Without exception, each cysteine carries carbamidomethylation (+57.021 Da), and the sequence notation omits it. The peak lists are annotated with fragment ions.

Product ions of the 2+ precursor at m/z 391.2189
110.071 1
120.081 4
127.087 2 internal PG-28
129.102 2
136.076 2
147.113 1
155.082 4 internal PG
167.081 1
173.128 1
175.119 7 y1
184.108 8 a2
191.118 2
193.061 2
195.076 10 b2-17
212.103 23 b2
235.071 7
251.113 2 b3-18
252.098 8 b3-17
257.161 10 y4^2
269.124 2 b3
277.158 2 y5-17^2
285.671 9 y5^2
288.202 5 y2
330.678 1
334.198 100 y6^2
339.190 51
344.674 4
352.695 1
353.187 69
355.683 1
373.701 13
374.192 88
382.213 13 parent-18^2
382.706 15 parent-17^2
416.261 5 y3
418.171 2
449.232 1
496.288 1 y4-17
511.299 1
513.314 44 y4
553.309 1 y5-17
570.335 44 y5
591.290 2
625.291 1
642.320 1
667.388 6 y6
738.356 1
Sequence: NPGPQLR
Certainty: high, 99%
Other possibilities: none found
PTMs: none
Monoisotopic mass: 780.4242 Da
Bond coverage: 6 of 6
Observed mass: 780.423 Da
Residues whose order the peaks leave open: none

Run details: Sample details: run type: standard. The spectra were recorded with HCD fragmentation. Source: synthetic peptides.